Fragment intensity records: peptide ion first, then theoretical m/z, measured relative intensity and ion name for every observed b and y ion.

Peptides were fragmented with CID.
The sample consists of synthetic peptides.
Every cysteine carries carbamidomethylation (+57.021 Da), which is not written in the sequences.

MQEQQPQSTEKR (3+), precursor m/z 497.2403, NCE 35
m_z 1187.500 rel 1 ion b10+ | m_z 1101.565 rel 1 ion y9+ | m_z 1058.457 rel 1 ion b9+ | m_z 973.506 rel 1 ion y8+ | m_z 957.409 rel 1 ion b8+ | m_z 870.377 rel 1 ion b7+
m_z 845.448 rel 3 ion y7+ | m_z 748.395 rel 1 ion y6+ | m_z 742.319 rel 1 ion b6+ | m_z 679.837 rel 27 ion y11++ | m_z 658.301 rel 1 ion b11++ | m_z 645.266 rel 4 ion b5+
m_z 620.336 rel 4 ion y5+ | m_z 615.807 rel 100 ion y10++ | m_z 551.286 rel 11 ion y9++ | m_z 533.304 rel 1 ion y4+ | m_z 517.208 rel 1 ion b4+ | m_z 487.257 rel 4 ion y8++
m_z 432.257 rel 1 ion y3+ | m_z 423.227 rel 15 ion y7++ | m_z 389.149 rel 4 ion b3+ | m_z 374.701 rel 1 ion y6++ | m_z 310.672 rel 1 ion y5++ | m_z 303.214 rel 5 ion y2+
m_z 260.106 rel 13 ion b2+ | m_z 216.632 rel 1 ion y3++ | m_z 175.119 rel 1 ion y1+ | m_z 152.111 rel 1 ion y2++

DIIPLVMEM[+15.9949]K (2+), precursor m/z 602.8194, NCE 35
m_z 1058.526 rel 1 ion b9+ | m_z 976.521 rel 10 ion y8+ | m_z 911.491 rel 1 ion b8+ | m_z 863.437 rel 100 ion y7+ | m_z 782.448 rel 3 ion b7+ | m_z 766.384 rel 1 ion y6+
m_z 653.300 rel 2 ion y5+ | m_z 651.408 rel 5 ion b6+ | m_z 554.231 rel 5 ion y4+ | m_z 552.339 rel 1 ion b5+ | m_z 545.306 rel 1 ion y9++ | m_z 488.764 rel 19 ion y8++
m_z 439.255 rel 1 ion b4+ | m_z 432.222 rel 20 ion y7++ | m_z 423.191 rel 2 ion y3+ | m_z 342.202 rel 22 ion b3+ | m_z 294.148 rel 1 ion y2+ | m_z 229.118 rel 19 ion b2+

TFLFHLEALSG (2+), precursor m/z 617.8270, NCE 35
m_z 1133.599 rel 1 ion y10+ | m_z 1072.583 rel 100 ion b9+ | m_z 986.531 rel 22 ion y9+ | m_z 959.499 rel 29 ion b8+ | m_z 888.461 rel 28 ion b7+ | m_z 873.446 rel 8 ion y8+
m_z 759.419 rel 6 ion b6+ | m_z 726.378 rel 4 ion y7+ | m_z 646.335 rel 3 ion b5+ | m_z 589.319 rel 27 ion y6+ | m_z 580.311 rel 95 ion b10++ | m_z 567.303 rel 9 ion y10++
m_z 536.795 rel 46 ion b9++ | m_z 509.276 rel 5 ion b4+ | m_z 493.769 rel 3 ion y9++ | m_z 480.253 rel 5 ion b8++ | m_z 476.235 rel 3 ion y5+ | m_z 437.227 rel 3 ion y8++
m_z 380.213 rel 1 ion b6++ | m_z 362.207 rel 3 ion b3+ | m_z 347.193 rel 7 ion y4+ | m_z 276.155 rel 5 ion y3+ | m_z 249.123 rel 6 ion b2+

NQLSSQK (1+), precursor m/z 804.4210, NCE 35
m_z 690.378 rel 34 ion y6+ | m_z 658.315 rel 74 ion b6+ | m_z 562.320 rel 100 ion y5+ | m_z 530.257 rel 19 ion b5+ | m_z 449.235 rel 81 ion y4+ | m_z 443.225 rel 35 ion b4+
m_z 362.203 rel 34 ion y3+ | m_z 356.193 rel 74 ion b3+ | m_z 275.171 rel 18 ion y2+ | m_z 243.109 rel 62 ion b2+

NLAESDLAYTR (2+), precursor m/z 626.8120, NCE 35
m_z 1138.574 rel 1 ion y10+ | m_z 1078.505 rel 3 ion b10+ | m_z 1025.490 rel 100 ion y9+ | m_z 977.457 rel 8 ion b9+ | m_z 954.453 rel 64 ion y8+ | m_z 825.410 rel 56 ion y7+
m_z 814.394 rel 14 ion b8+ | m_z 743.357 rel 9 ion b7+ | m_z 738.378 rel 17 ion y6+ | m_z 630.273 rel 1 ion b6+ | m_z 623.351 rel 1 ion y5+ | m_z 569.791 rel 6 ion y10++
m_z 515.246 rel 5 ion b5+ | m_z 513.249 rel 4 ion y9++ | m_z 510.267 rel 27 ion y4+ | m_z 477.730 rel 1 ion y8++ | m_z 439.230 rel 42 ion y3+ | m_z 428.214 rel 17 ion b4+
m_z 413.209 rel 1 ion y7++ | m_z 369.693 rel 1 ion y6++ | m_z 312.179 rel 1 ion y5++ | m_z 299.171 rel 24 ion b3+ | m_z 276.167 rel 12 ion y2+ | m_z 228.134 rel 30 ion b2+
m_z 175.119 rel 1 ion y1+